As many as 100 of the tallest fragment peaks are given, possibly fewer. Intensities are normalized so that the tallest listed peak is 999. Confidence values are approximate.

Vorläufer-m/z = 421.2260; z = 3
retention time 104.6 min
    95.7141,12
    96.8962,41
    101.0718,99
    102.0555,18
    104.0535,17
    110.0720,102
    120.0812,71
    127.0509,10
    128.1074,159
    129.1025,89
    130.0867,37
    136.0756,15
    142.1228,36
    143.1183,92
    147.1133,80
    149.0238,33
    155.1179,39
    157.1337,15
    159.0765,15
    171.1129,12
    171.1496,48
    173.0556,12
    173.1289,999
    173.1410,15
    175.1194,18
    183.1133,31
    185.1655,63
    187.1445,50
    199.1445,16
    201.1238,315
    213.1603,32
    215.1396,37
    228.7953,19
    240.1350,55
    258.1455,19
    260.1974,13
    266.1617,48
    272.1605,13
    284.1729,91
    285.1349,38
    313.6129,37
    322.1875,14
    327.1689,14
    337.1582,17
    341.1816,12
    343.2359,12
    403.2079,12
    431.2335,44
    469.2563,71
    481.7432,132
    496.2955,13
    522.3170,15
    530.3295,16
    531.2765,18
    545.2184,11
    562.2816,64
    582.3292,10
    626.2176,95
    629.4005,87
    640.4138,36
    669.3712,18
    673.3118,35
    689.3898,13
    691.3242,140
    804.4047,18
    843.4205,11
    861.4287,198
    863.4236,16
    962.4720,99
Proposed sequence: TVVTGIEMFHK
Est. probability: 0.99
Could also be: -
Precursor mass error: +2.0 ppm; Protein: Elongation factor Tu, mitochondrial (Tufm, Q8BFR5); Position in protein: 301-311; Taxon: Mus musculus; Observed mass: 1260.656 Da; Order not shown by the fragments: T1-V2, M8-F9
What each peak is:
- imm(E), 102.0555
- imm(M), 104.0535
- imm(H), 110.0720
- imm(F), 120.0812
- y1-18, 129.1025
- y1-17, 130.0867
- internal GI-28, 143.1183
- y1, 147.1133
- internal TG, 159.0765
- internal GI, 171.1129
- internal VV-28, 171.1496
- a2, 173.1289
- b2-18, 183.1133
- internal VV, 199.1445
- b2, 201.1238
- internal VTG-18, 240.1350
- internal VTG, 258.1455
- y2-18, 266.1617
- internal TGI, 272.1605
- y2, 284.1729
- internal FH, 285.1349
- y5-18(2+), 337.1582
- y8(2+), 481.7432
- y9(2+), 531.2765
- internal EMFH, 545.2184
- y4, 562.2816
- y5-18, 673.3118
- y5, 691.3242
- y6, 804.4047
- y7-18, 843.4205
- y7, 861.4287
- y8, 962.4720

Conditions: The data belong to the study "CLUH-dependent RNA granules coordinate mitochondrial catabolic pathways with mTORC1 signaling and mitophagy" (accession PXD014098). Organism of origin: Mus musculus. Sample conditions: material: primary hepatocytes; genotype: liver-specific Cluh knockout. Protein digestion was performed with trypsin. Instrument and fragmentation method: Q Exactive, HCD.